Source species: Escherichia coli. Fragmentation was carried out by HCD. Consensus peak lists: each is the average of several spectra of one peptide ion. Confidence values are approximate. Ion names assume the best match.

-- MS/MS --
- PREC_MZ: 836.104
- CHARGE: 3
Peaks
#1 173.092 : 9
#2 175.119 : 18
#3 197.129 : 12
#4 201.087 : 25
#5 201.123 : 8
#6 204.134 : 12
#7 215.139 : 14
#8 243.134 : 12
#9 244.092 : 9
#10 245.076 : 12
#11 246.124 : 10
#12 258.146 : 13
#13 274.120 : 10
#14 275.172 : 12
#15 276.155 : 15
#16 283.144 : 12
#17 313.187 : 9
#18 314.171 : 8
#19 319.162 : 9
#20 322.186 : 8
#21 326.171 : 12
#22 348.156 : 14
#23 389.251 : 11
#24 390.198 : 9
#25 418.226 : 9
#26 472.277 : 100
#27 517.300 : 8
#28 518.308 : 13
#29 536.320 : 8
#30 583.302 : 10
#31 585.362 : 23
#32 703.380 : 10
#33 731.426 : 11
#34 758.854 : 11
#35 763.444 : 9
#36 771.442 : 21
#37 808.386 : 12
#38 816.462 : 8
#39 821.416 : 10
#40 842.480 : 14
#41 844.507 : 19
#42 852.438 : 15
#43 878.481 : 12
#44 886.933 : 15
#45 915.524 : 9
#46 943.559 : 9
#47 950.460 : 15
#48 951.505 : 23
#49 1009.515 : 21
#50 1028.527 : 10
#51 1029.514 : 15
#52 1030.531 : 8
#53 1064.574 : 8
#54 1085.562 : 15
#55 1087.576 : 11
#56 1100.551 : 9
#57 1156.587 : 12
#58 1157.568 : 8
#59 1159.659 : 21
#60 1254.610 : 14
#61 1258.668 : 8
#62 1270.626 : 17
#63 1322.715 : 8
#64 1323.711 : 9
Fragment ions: {"276.155": "y2 +EK", "472.277": "y4 +PV", "585.362": "y5 +L", "771.442": "y6 +W", "842.480": "y7 +A", "1085.562": "y9 +DQ", "322.186": "b3 +AIH", "536.320": "b5 +TL", "951.505": "b8 +WNV[Oxidation]", "1064.574": "b9 +L", "258.146": "y2-H2O", "518.308": "b5-H2O", "1009.515": "b17-NH3^2", "326.171": "internal PVE"}
Top hit: AIHTLWNV[Oxidation]LDELDQAWLPVEK (prob. 0.99)
Share of listed intensity explained: 34%; Bond coverage: 10 of 20; Order taken from the database: A1-H3, T4-L5, W6-V8, D10-L12, D13-Q14, P18-V19, E20-K21